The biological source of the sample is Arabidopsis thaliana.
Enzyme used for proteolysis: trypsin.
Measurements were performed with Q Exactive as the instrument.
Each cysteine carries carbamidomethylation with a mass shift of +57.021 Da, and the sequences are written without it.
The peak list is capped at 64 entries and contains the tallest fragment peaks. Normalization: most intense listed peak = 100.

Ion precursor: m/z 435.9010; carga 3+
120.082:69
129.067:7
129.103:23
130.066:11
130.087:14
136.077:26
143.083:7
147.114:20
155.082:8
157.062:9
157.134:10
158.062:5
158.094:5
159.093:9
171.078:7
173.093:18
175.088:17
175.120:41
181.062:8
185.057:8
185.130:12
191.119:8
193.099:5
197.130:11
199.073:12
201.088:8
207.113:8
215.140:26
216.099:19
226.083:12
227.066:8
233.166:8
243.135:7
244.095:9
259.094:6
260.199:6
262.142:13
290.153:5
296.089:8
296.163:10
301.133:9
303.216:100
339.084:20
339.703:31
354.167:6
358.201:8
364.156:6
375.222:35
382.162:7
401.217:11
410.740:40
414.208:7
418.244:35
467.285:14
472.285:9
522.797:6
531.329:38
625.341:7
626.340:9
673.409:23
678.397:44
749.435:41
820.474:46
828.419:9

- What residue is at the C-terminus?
  Arginine (R).

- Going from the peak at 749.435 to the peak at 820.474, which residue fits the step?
  The peaks are 71.039 apart, matching alanine (A) with residue mass 71.037.

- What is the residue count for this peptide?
  Peptide length = 11 residues.

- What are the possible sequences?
  NEEIAAFLDKR, probability 99%

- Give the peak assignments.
  120.082 imm. F, 143.083 AA internal, 157.134 IA-CO internal, 158.094 y(1)-NH3, 175.120 y(1), 185.130 IA internal, 215.140 EI-CO internal, 216.099 a(2), 226.083 b(2)-H2O, 227.066 b(2)-NH3, 243.135 EI internal, 244.095 b(2), 259.094 EE internal, 290.153 AAF internal, 303.216 y(2), 339.703 y(5)++, 375.222 y(6)++, 401.217 y(3)-NH3, 410.740 y(7)++, 418.244 y(3), 467.285 y(8)++, 522.797 y(9)-H2O++, 531.329 y(4), 678.397 y(5), 749.435 y(6), 820.474 y(7)

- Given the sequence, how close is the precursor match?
  From the calculated m/z, 435.8981, an error of +6.7 ppm follows.

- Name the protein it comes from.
  Polyprotein of EF-Ts, chloroplastic (PETs, Q9SZD6), residues 348 to 358; the same sequence is also encoded elsewhere (other genes: 1).